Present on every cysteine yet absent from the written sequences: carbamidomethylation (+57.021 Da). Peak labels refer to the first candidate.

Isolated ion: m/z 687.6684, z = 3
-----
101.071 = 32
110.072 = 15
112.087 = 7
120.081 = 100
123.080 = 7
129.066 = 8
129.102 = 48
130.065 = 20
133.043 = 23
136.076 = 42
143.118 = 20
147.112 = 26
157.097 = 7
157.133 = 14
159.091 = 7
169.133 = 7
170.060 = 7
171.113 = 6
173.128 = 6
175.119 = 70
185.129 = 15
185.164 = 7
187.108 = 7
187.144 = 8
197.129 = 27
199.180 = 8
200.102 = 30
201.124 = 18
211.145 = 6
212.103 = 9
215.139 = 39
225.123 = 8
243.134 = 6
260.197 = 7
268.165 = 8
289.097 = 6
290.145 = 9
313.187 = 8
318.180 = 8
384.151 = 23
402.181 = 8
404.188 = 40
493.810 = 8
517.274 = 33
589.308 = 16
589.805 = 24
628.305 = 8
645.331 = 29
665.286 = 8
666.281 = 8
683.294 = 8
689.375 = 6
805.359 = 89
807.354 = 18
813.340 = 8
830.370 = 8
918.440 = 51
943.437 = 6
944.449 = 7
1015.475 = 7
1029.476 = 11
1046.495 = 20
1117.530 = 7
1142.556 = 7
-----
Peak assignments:
* 101.071 = imm. Q
* 112.087 = imm. R-NH3
* 120.081 = imm. F
* 133.043 = imm. C(cam)
* 143.118 = int. IG-CO
* 157.133 = int. LA-CO
* 171.113 = int. IG
* 175.119 = y(1)
* 185.129 = int. LA
* 200.102 = int. AQ
* 212.103 = int. PN
* 215.139 = a(2)
* 225.123 = b(2)-H2O
* 243.134 = b(2)
* 268.165 = int. IGP
* 289.097 = int. CQ
* 290.145 = y(2)
* 313.187 = int. LAQ
* 318.180 = int. GFL
* 384.151 = int. GPND
* 402.181 = int. QLC
* 404.188 = y(3)
* 517.274 = y(4)
* 628.305 = y(5)-NH3
* 645.331 = y(5)
* 665.286 = b(7)-H2O
* 666.281 = b(7)-NH3
* 683.294 = b(7)
* 805.359 = y(6)
* 813.340 = b(8)-NH3
* 830.370 = b(8)
* 918.440 = y(7)
* 943.437 = b(9)
* 1029.476 = y(8)-NH3
* 1046.495 = y(8)
* 1117.530 = y(9)
* 1142.556 = b(11)
Ranking:
1) EIGPNDGFLAQLCQLNDR picked at isotope +1 - 0.90
Modifications: only the fixed ones; Molecular formula: C87H138N26O30S; Calculated monoisotopic mass: 2058.9793 Da; Intensity explained: 68%; Bonds covered: 12 of 17; Source protein: Dual specificity protein phosphatase 3 (DUSP3, P51452); Position in protein: 159-176; Stretches of unproven order: E1-I2, G3-G7

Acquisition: The sample was sourced from Homo sapiens. Experimental condition: strain: primary erythroid progenitor (CFU-E) cells; material: whole cell lysate; clinical group: healthy donor; treatment: unstimulated, growth factor deprived; method: label-free LC-MS/MS, Q Exactive. Peptides were generated by digestion with trypsin. Fragmentation = HCD.